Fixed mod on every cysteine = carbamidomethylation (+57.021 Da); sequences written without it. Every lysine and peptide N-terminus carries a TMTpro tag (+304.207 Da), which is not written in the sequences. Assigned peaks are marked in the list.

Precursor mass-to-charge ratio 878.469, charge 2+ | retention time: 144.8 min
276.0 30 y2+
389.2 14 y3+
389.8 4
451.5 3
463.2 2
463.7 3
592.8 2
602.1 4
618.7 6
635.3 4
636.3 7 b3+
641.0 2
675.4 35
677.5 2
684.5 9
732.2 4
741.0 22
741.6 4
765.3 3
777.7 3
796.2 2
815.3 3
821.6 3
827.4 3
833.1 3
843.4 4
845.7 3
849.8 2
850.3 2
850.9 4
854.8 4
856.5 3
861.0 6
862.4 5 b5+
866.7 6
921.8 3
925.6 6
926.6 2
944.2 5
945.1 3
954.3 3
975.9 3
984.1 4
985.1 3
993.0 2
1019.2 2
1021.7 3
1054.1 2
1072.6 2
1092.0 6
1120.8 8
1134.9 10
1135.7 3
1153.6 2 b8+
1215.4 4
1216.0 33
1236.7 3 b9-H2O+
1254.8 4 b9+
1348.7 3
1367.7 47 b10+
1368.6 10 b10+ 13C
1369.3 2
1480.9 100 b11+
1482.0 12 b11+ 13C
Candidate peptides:
- AFLPESGFTILPC (confidence 99%)
Modifications: only the fixed ones
Intensity explained: 46%
Measured neutral mass: 1754.923 Da
Cleavage: one end was not made by the enzyme

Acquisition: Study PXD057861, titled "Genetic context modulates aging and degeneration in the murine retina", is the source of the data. Sample species: Mus musculus. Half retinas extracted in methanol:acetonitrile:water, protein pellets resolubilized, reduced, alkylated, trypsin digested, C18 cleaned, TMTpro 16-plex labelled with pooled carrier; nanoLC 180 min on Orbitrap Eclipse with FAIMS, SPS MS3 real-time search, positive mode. Recorded for this sample: material: retina; mixed conditions: nine mouse strains at 4, 12 and 18 months, both sexes, plus pooled carrier channel. The digest was prepared with trypsin. Acquisition: CID on Orbitrap Eclipse. MS2 resolution: low (0.5 m/z tolerance).